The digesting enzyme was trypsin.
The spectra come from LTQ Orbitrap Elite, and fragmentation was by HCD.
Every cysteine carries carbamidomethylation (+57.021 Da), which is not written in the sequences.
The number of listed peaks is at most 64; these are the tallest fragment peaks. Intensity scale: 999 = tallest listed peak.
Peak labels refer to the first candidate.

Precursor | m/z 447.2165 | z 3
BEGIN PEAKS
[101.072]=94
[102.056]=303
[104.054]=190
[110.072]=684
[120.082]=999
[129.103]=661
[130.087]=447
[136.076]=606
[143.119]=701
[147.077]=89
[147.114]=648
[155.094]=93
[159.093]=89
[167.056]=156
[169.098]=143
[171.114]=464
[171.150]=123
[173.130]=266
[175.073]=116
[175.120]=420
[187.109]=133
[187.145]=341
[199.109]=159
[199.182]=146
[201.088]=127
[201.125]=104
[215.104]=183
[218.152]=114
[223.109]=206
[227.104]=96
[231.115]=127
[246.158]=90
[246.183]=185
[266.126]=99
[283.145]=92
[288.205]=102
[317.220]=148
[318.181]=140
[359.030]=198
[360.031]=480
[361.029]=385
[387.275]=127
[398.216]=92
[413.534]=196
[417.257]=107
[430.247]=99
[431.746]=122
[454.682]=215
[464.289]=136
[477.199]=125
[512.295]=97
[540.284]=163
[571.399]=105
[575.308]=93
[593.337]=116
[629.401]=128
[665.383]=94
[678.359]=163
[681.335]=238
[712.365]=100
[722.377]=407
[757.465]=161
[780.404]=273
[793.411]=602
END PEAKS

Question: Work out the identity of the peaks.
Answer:
147.11,y1
218.15,y2
575.31,y5
712.37,y6
413.53,y10^3
199.11,b2
129.10,y1-H2O
130.09,y1-NH3
201.13,y2-NH3
171.11,a2
102.06,immonium E
110.07,immonium H
159.09,immonium W

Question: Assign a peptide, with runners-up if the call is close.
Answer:
1) TPENWHEDLAK | 0.99